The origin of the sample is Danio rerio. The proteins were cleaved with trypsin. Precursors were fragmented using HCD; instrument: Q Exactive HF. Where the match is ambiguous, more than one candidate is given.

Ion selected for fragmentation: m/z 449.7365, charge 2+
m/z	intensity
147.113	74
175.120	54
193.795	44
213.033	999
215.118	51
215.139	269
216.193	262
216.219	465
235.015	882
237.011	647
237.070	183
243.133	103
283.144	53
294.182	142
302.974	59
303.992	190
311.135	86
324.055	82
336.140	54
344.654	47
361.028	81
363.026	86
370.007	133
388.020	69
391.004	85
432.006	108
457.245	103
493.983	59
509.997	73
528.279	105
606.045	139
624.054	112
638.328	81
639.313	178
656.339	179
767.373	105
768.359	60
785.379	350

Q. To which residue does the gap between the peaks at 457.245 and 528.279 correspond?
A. Here the gap is 71.034, a match for alanine (A) with its residue mass of 71.037.

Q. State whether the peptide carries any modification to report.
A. None.

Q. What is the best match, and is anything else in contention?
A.
#1 IEQAYFK - 0.99

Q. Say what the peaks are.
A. 147.113 is y(1), 294.182 is y(2), 457.245 is y(3), 528.279 is y(4), 656.339 is y(5), 785.379 is y(6), 243.133 is b(2), 639.313 is y(5)-NH3, 767.373 is y(6)-H2O, 768.359 is y(6)-NH3, 215.139 is a(2)

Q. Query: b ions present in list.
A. b2.

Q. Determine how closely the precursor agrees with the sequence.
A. Theoretical m/z 449.7371; mass error -1.3 ppm.

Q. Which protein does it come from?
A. Metaxin-2 (mtx2, Q6WFZ4), residues 249 to 255.